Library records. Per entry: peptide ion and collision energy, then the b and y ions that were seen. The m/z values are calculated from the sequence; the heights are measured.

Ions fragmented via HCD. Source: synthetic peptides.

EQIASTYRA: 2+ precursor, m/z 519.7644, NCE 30
246.156 3 y2
258.108 43 b2
371.193 5 b3
391.214 2 y7++
409.219 9 y3
510.267 21 y4
597.299 74 y5
668.336 100 y6
781.420 57 y7

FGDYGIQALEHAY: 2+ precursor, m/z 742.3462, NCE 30
182.081 2 y1
205.097 19 b2
253.118 3 y2
320.124 100 b3
390.177 40 y3
483.187 4 b4
519.220 21 y4
540.209 22 b5
582.788 5 y10++
616.291 4 b11++
632.304 23 y5
653.293 9 b6
703.341 36 y6
781.352 5 b7
831.400 39 y7
944.484 19 y8
1001.505 58 y9
1164.568 13 y10
1279.595 6 y11
1336.617 12 y12

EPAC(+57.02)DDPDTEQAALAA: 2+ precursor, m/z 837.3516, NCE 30
161.092 41 y2
274.176 23 y3
688.224 64 b6
900.304 61 b8
1001.352 100 b9
1130.394 68 b10
1258.453 27 b11
1329.490 11 b12
1400.527 36 b13

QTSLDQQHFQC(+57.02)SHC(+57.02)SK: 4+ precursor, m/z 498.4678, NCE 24
147.113 5 y1
230.114 4 b2
397.499 5 y9+++
482.872 14 y11+++
521.214 100 y12+++
527.216 4 y8++
531.234 5 y4
558.909 38 y13+++
587.919 56 y14+++
595.745 15 y9++
615.586 7 b15+++
618.266 3 y5
621.602 12 y15+++
659.774 10 y10++
723.804 9 y11++
778.297 3 y6
781.317 45 y12++
837.859 3 y13++

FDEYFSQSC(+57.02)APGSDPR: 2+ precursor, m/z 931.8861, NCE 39
175.119 13 y1
263.103 17 b2
272.172 100 y2
392.145 9 b3
628.305 6 y6
699.342 2 y7
859.373 1 y8
946.405 3 y9
1161.495 2 y11

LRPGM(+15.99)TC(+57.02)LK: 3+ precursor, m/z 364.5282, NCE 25
135.600 2 b2++
147.113 31 y1
212.637 3 b4++
260.197 33 y2
261.141 3 y4++
270.192 79 b2
286.155 21 b5++
334.659 2 y5++
336.679 2 b6++
411.696 100 y7++
416.694 2 b7++
420.228 79 y3
424.267 75 b4
489.747 85 y8++
521.275 77 y4
571.302 11 b5
668.311 7 y5
672.350 3 b6
725.332 20 y6
822.385 2 y7
832.380 3 b7

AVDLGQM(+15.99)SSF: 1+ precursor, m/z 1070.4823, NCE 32
166.086 3 y1
171.113 18 b2
253.118 8 y2
286.140 100 b3
340.150 5 y3
399.224 22 b4
456.245 21 b5
487.186 35 y4
584.304 24 b6
615.244 11 y5
672.266 12 y6
731.339 18 b7
785.350 11 y7
818.371 6 b8
900.377 3 y8

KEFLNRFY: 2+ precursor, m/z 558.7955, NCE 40
182.081 4 y1
258.145 8 b2
329.150 6 y2
394.724 3 b6++
405.213 4 b3
485.251 7 y3
518.297 1 b4
599.294 27 y4
632.340 3 b5
712.378 34 y5
859.446 100 y6
988.489 81 y7

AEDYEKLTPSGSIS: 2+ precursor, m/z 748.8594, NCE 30
106.050 3 y1
201.087 41 b2
219.134 46 y2
306.166 3 y3
316.114 35 b3
363.187 4 y4
450.219 4 y5
475.727 2 b8++
479.177 8 b4
524.253 2 b9++
547.272 100 y6
567.769 3 b10++
596.280 4 b11++
608.220 15 b5
639.796 11 b12++
648.320 12 y7
736.315 7 b6
761.404 2 y8
849.399 22 b7
889.499 7 y9
950.447 73 b8
1018.542 7 y10
1047.499 3 b9
1134.531 4 b10
1181.605 4 y11
1191.553 10 b11
1278.585 42 b12
1296.632 9 y12